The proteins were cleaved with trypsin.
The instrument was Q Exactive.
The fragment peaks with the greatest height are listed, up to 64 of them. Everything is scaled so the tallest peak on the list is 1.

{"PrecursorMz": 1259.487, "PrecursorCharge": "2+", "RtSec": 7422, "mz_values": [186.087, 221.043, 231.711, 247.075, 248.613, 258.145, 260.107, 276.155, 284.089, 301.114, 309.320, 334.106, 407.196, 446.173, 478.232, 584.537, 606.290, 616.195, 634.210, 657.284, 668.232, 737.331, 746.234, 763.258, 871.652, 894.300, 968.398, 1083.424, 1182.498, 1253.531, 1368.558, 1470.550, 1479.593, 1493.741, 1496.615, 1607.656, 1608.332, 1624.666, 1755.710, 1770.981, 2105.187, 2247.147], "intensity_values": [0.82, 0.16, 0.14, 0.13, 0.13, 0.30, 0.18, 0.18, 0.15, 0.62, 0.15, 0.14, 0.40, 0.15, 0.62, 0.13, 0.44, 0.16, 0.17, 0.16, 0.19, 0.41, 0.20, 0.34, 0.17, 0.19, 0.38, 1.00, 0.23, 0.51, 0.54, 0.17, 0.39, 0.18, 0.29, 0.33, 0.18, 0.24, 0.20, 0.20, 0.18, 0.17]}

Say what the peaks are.
186.087 b2, 247.075 int(DM), 258.145 y2-H2O, 260.107 int(MQ), 276.155 y2, 284.089 b3-NH3, 301.114 b3, 334.106 int(DMS), 407.196 y3, 478.232 y4, 606.290 y5, 634.210 b6, 737.331 y6, 746.234 b7-NH3, 763.258 b7, 894.300 b8, 968.398 y8, 1083.424 y9, 1182.498 y10, 1253.531 y11, 1368.558 y12, 1479.593 y13-NH3, 1496.615 y13, 1607.656 y14-NH3, 1624.666 y14, 1755.710 y15

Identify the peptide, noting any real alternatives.
  NADMSDEMQQDAVDC(+57.02)AMQAMEK [99%]

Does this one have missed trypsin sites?
None present.

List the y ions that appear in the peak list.
y2, y3, y4, y5, y6, y8, y9, y10, y11, y12, y13, y14 and y15.